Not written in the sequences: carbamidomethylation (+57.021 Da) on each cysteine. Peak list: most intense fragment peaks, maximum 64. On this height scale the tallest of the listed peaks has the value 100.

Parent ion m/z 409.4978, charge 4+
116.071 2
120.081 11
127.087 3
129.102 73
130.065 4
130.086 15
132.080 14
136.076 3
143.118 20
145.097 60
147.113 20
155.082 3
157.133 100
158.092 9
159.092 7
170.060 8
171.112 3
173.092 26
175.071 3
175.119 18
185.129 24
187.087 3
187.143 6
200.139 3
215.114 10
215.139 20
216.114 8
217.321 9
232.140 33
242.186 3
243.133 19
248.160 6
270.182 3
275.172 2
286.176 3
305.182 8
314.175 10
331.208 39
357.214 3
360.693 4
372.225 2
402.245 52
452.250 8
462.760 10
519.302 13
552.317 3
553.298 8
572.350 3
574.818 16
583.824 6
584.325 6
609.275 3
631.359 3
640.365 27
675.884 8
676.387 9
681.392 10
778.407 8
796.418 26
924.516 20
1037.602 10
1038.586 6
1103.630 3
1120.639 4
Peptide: VKLLHTLNGSGLAVGR, 90%
Mods: none
Elemental formula: C72H127N23O20
Monoisotopic mass: 1633.9628 Da
Intensity explained: 19%
Cleavages seen: 6 of 15
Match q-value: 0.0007
Protein match: Serine--tRNA ligase (serS, Q8DSB7)
Protein positions: 375-390
Fragment matches: y1-NH3 at 158.092, y1 at 175.119, y2-NH3 at 215.114, y2 at 232.140, y3 at 331.208, y4 at 402.245, b11-NH3^2+ at 552.317, y6 at 572.350, b11 at 1120.639
Probably mixed in: AITALEIKDKTFGTK [z=4] - y1 at 147.113, b2 at 185.129, y2 at 248.160, b3 at 286.176, y3 at 305.182, b4 at 357.214, y4 at 452.250, y5 at 553.298, y6 at 681.392, y7 at 796.418, y8 at 924.516, y9 at 1037.602

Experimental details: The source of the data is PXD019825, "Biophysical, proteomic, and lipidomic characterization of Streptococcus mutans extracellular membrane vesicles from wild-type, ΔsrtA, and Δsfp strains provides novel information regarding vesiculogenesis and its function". The material is from Streptococcus mutans serotype C. Experimental condition: material: cytoplasmic membrane; medium: Terleckyj defined medium; genotype: srtA deletion. The proteins had been digested by trypsin. Data were collected on Q Exactive HF.